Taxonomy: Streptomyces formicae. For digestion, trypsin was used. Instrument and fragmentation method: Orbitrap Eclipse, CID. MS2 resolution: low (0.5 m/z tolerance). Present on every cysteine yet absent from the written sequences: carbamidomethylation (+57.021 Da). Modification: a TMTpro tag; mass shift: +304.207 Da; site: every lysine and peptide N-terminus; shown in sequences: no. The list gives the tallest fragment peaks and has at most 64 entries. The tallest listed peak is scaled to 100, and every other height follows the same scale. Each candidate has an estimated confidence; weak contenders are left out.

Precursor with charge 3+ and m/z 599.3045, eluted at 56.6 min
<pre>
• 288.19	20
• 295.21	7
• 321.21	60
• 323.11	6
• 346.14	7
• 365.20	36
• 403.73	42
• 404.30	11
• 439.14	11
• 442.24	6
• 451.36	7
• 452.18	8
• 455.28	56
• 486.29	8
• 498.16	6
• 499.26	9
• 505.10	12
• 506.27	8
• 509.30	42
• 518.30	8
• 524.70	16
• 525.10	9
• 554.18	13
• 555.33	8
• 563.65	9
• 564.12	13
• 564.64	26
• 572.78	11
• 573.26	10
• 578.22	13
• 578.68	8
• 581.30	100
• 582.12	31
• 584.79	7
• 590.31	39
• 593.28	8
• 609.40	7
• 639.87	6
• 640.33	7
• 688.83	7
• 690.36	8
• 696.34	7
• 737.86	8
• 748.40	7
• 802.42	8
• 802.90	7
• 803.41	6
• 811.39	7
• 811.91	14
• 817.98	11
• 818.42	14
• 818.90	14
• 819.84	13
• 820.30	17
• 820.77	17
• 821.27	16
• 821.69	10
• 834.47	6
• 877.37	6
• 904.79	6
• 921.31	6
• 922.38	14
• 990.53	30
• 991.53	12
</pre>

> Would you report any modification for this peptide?
No, there is none to report.

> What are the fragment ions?
518.30 is y4, 748.40 is y6, 877.37 is y7, 439.14 is y7++, 990.53 is y8, 688.83 is y11++, 346.14 is b3++, 403.73 is b4++, 524.70 is b6++, 639.87 is b8++, 696.34 is b9++, 811.39 is b11++, 991.53 is y8 isotope

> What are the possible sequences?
{"DRDDIETELTER": 0.99}

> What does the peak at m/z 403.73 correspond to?
m/z 403.73, ion b4++, the first 4 residues (DRDD), charge 2+.

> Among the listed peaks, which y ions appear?
y4, y6, y7, y8 and y11.

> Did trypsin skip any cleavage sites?
missed=1; after R2.